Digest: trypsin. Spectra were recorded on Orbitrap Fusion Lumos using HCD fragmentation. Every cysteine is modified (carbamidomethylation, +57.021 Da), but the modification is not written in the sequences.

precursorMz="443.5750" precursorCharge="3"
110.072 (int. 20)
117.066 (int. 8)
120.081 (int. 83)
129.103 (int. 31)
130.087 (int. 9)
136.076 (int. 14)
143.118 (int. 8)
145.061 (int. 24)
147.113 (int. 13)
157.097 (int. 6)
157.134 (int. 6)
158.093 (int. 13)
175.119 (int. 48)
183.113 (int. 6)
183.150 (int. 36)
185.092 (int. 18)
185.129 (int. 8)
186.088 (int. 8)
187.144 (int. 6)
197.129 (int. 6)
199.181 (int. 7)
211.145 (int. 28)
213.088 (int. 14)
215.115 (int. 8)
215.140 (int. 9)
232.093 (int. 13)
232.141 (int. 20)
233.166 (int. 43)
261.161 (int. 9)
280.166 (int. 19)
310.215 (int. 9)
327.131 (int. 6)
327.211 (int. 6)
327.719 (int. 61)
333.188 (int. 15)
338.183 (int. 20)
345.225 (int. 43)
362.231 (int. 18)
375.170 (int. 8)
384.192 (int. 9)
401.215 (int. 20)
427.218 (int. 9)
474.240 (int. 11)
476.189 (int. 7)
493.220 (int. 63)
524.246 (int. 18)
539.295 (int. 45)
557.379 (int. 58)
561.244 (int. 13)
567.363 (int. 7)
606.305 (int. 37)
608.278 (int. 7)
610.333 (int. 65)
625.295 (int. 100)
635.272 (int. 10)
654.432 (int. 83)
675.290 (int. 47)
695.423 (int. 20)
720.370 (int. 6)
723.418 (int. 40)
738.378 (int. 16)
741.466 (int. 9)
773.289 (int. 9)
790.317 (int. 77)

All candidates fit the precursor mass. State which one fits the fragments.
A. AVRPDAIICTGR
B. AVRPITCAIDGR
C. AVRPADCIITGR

Option A, AVRPDAIICTGR. Matched b and y fragment ions: 9 for A, 3 for B and 5 for C.

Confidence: 99%
Matched peaks: 143.118 a2, 158.093 y1-NH3, 175.119 y1, 215.115 y2-NH3, 232.141 y2, 327.211 b3, 333.188 y3, 375.170 internal-ICT, 476.189 y4-NH3, 493.220 y4, 539.295 b5, 606.305 y5, 610.333 b6, 695.423 a7, 723.418 b7
Probably mixed in: SGSPLVIGR/2 at m/z 443.26, with 145.061 b2, 232.093 b3, 345.225 y3, 557.379 y5, 654.432 y6, 741.466 y7